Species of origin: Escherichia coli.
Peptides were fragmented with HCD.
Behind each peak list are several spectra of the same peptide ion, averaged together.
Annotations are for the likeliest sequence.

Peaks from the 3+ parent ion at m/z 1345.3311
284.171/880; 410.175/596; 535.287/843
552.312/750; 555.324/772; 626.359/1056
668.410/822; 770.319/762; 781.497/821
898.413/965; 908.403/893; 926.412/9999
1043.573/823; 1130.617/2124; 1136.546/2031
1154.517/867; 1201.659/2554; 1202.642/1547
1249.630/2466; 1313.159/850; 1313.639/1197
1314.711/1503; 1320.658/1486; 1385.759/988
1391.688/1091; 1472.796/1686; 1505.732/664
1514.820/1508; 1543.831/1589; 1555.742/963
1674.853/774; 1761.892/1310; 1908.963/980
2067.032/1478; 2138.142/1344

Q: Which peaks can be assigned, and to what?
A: [(284.171, "y2+ +HK"), (555.324, "y5+ +TAV"), (668.410, "y6+ +L"), (781.497, "y7+ +I"), (1043.573, "y9+ +FD"), (1130.617, "y10+ +S"), (1201.659, "y11+ +A"), (1314.711, "y12+ +L"), (1385.759, "y13+ +A"), (1472.796, "y14+ +S"), (1543.831, "y15+ +A"), (1674.853, "y16+ +M"), (1761.892, "y17+ +S"), (1908.963, "y18+ +F"), (2067.032, "y20+ +GT"), (410.175, "b4+"), (770.319, "b7+ +SWS"), (926.412, "b9+ +GV"), (1136.546, "b11+ +PI"), (1249.630, "b12+ +I"), (1320.658, "b13+ +A"), (1391.688, "b14+ +A"), (1505.732, "b15+ +N"), (1313.159, "y25-H2O++"), (1313.639, "y25-NH3++"), (908.403, "b9-H2O+"), (898.413, "a9+"), (1202.642, "y11+ iso1")]

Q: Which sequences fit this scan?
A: HSGQSWSGVPIIAANM(ox)DTVGTFSMASALASFDILTAVHK (0.95) or HSGQSWSGVPIIAANMDTVGTFSM(ox)ASALASFDILTAVHK (0.05)
Localization is not certain.

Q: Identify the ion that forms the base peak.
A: The signal at m/z 926.412 is annotated b9+: the first 9 residues (HSGQSWSGV), charge 1+.

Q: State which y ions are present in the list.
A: y2, y5, y6, y7, y9, y10, y11, y12, y13, y14, y15, y16, y17, y18 and y20.

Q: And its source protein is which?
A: GMP reductase (guaC, P60560), residues 39 to 77.

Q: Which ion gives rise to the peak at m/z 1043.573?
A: At m/z 1043.573: y9+, corresponding to the last 9 residues (FDILTAVHK), charge 1+.